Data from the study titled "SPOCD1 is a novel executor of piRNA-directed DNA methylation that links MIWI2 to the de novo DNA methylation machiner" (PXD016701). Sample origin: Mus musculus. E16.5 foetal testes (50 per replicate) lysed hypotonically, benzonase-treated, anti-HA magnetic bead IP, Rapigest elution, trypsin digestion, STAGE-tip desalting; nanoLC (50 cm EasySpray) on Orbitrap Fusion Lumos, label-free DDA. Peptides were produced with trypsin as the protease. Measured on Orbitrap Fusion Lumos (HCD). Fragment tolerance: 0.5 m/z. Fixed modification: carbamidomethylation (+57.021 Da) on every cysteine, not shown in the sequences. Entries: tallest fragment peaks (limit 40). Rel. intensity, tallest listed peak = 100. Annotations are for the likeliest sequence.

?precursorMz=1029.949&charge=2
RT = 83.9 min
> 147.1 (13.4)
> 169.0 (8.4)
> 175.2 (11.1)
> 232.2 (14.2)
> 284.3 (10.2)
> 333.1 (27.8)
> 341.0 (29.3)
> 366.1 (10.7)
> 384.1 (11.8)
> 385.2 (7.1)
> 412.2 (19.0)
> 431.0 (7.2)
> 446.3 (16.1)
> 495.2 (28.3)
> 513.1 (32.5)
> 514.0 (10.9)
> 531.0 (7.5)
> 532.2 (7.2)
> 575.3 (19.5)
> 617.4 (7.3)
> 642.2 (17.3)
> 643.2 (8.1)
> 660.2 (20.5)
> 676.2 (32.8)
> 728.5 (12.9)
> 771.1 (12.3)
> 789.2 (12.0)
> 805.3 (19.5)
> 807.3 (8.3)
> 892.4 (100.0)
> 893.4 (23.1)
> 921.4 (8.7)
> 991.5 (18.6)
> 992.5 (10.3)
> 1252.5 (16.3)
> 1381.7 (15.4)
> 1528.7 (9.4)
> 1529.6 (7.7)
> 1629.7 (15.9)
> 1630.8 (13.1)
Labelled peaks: 169.0: b2-H2O; 175.2: y1; 232.2: y2; 333.1: y3; 341.0: b4-H2O; 412.2: b5-H2O; 446.3: y4; 513.1: b6-H2O; 514.0: b6-H2O iso1; 531.0: b6; 575.3: y5; 660.2: b7-H2O; 676.2: y6; 789.2: b8-H2O; 805.3: y7; 807.3: b8; 892.4: y8; 893.4: y8 iso1; 991.5: y9; 992.5: y9 iso1; 1252.5: y11; 1381.7: y12; 1528.7: y13; 1529.6: y13 iso1; 1629.7: y14; 1630.8: y14 iso1
Call: EGDGATFECTVSETEITGR
Match probability: 99%
Modifications: only the fixed ones; Chemical formula: C83H131N23O36S; Calculated monoisotopic mass: 2057.8848 Da; Precursor neutral mass: 2057.883 Da